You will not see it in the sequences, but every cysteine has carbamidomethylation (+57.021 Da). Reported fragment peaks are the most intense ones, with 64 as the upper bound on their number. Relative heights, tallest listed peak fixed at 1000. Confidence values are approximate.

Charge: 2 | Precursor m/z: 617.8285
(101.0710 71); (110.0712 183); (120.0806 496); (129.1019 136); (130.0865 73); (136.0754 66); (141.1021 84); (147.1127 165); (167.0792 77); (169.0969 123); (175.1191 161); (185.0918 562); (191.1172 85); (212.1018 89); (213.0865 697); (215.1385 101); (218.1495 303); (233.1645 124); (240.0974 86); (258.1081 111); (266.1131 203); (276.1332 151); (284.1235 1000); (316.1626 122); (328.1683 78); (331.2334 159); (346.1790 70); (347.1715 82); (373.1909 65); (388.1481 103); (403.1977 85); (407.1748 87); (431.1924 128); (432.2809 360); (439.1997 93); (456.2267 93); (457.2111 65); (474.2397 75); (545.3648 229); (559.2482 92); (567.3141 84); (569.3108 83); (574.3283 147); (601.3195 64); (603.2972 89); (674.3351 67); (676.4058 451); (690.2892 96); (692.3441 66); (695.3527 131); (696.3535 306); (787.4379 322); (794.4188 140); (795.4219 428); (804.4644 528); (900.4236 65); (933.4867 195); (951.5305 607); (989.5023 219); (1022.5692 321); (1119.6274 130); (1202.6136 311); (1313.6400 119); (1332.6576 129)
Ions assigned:
m/z 284.1235: b3
m/z 213.0865: b2
m/z 951.5305: y8
m/z 185.0918: a2
m/z 804.4644: y7
m/z 120.0806: imm F
m/z 676.4058: y6
m/z 432.2809: y4
m/z 787.4379: y7-NH3
m/z 1022.5692: y9
m/z 218.1495: y2
m/z 545.3648: y5
m/z 266.1131: b3-H2O
m/z 147.1127: y1
m/z 331.2334: y3
m/z 276.1332: internal FQ
m/z 129.1019: y1-H2O
m/z 1119.6274: y10
m/z 431.1924: b4
m/z 169.0969: internal PA
m/z 316.1626: internal PAF
m/z 215.1385: internal IT
m/z 690.2892: b6
m/z 559.2482: b5
m/z 407.1748: internal FQM
m/z 403.1977: a4
m/z 141.1021: internal PA-CO
m/z 347.1715: internal AFQ
m/z 328.1683: internal MIT-H2O
m/z 474.2397: internal QMIT
m/z 130.0865: y1-NH3
m/z 101.0710: imm Q
m/z 346.1790: internal MIT
m/z 373.1909: internal QMI
Suggested sequence: DPAFQMITIAK (prob. 99%)
Molecular formula: C56H91N13O16S
Calculated monoisotopic mass: 1233.6427 Da
Error: -0.2 ppm
Explained intensity: 67%
Backbone bonds with an ion: 10 of 10
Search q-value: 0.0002
Precursor neutral mass: 1233.642 Da

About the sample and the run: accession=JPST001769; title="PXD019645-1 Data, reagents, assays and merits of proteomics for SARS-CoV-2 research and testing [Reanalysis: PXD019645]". Cell line proteomes, likely fractionated for deep coverage and in part stable isotope labelled; LC-MS/MS on Orbitrap Fusion Lumos; reprocessed with MaxQuant. Digestion enzyme: trypsin. The experiment used Orbitrap Fusion Lumos as its mass spectrometer.